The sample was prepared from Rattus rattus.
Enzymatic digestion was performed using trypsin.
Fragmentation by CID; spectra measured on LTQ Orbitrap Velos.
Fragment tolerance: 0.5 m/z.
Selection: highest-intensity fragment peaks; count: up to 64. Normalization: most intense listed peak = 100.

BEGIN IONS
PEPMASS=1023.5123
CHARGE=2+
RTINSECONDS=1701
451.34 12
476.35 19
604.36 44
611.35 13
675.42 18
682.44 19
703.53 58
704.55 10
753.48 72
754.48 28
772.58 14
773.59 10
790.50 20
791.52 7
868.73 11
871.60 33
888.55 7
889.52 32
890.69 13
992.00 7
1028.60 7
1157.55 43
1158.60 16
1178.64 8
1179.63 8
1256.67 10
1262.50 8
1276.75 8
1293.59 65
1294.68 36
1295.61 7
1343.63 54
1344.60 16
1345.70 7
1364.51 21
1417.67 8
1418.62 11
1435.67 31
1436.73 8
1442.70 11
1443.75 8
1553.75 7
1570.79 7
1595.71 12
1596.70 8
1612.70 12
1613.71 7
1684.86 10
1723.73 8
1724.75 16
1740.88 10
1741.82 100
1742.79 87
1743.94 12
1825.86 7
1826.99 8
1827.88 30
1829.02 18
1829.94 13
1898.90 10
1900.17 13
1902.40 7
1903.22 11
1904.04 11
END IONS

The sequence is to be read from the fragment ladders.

A precursor at m/z 1023.5123 with charge 2+ means a neutral mass of 2045.010 Da.

y ladder, starting at 19.018 for water plus a proton, read from the C-terminus:
y1 451.34: +432.32 = K(+304.21)
y2 611.35: +160.01 = C(+57.02)
y3 682.44: +71.09 = A
y4 753.48: +71.04 = A
y6 1028.60: +275.12 = a gap consistent with C(+57.02) + D, or F + Q, or M(+15.99) + Q
y7 1157.55: +128.95 = E
y8 1256.67: +99.12 = V
y9 1343.63: +86.96 = S
y10 1442.70: +99.07 = V
y11 1570.79: +128.09 = Q
y12 1684.86: +114.07 = N
Subtracting the last y ion from MH+: 361.16 = G with the terminal +304.21

b ladder (N-terminus first), start = proton (1.007):
b2 476.35: +475.34 = a gap consistent with G + N, after taking off the terminal +304.21
b3 604.36: +128.01 = Q
b4 703.53: +99.17 = V
b5 790.50: +86.97 = S
b6 889.52: +99.02 = V
b8 1178.64: +289.12 = a gap consistent with C(+57.02) + E
b9 1293.59: +114.95 = D
b10 1364.51: +70.92 = A
b11 1435.67: +71.16 = A
b12 1595.71: +160.04 = C(+57.02)
Step from the last b ion to MH+ less water: 432.30 = K(+304.21)

Across the two ladders, b 1178.64 to the complement of y 1028.60: 160.22 = C(+57.02)

The matched peptide is [iTRAQ8plex]-GNQVSVEC[Carbamidomethyl]DAAC[Carbamidomethyl]K[iTRAQ8plex], calculated mass 2045.013 Da.

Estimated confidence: almost certain, 99%
Fragment ions:
ion	m/z
y1	451.34
b2	476.35
b3	604.36
y2	611.35
a4	675.42
y3	682.44
b4	703.53
b4 iso1	704.55
y4	753.48
y4 iso1	754.48
b5-H2O	772.58
b5	790.50
b5 iso1	791.52
b6-H2O	871.60
b6	889.52
b6 iso1	890.69
y6	1028.60
y7	1157.55
y7 iso1	1158.60
b8	1178.64
y8	1256.67
b9	1293.59
b9 iso1	1294.68
y9	1343.63
y9 iso1	1344.60
b10	1364.51
b11-H2O	1417.67
b11-NH3	1418.62
b11	1435.67
b11 iso1	1436.73
y10	1442.70
y10 iso1	1443.75
y11-NH3	1553.75
y11	1570.79
b12	1595.71
b12 iso1	1596.70
y12	1684.86